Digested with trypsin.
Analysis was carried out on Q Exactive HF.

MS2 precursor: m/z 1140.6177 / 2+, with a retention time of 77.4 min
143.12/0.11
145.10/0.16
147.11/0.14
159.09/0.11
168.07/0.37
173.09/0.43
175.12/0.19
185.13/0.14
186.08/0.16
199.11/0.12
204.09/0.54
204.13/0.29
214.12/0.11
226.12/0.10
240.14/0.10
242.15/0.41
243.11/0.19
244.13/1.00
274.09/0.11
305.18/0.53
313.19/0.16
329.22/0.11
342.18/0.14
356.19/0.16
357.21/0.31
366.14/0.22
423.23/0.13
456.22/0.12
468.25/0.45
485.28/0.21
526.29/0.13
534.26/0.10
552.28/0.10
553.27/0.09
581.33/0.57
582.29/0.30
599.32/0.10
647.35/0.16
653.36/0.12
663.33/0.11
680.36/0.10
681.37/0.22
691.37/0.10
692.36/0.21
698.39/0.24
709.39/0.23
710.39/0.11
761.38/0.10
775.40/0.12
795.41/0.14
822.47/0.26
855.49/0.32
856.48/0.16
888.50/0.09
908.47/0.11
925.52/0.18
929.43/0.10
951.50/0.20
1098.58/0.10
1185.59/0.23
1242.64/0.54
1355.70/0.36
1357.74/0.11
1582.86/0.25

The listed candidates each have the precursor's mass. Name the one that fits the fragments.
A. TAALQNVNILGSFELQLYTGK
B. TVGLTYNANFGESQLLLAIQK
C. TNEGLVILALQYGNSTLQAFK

A
Matched b and y ions by option: 19 for A, 1 for B and 2 for C.

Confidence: 99%
Fragment matches: y1 (147.11), y2 (204.13), y3 (305.18), y4 (468.25), y5 (581.33), y6 (709.39), y7 (822.47), y8 (951.50), y9 (1098.58), y11 (1242.64), y12 (1355.70), y14 (1582.86), b2 (173.09), b3 (244.13), b4 (357.21), b5 (485.28), b6 (599.32), b7 (698.39), b9 (925.52), y6-H2O (691.37), y6-NH3 (692.36), b3-H2O (226.12), b6-NH3 (582.29), b7-H2O (680.36), b8-NH3 (795.41), b9-NH3 (908.47), a2 (145.10), a4 (329.22), internal AL (185.13), internal NV (214.12), internal LQ (242.15), internal QN (243.11), internal ALQ (313.19), internal QNV (342.18), internal QNVN (456.22)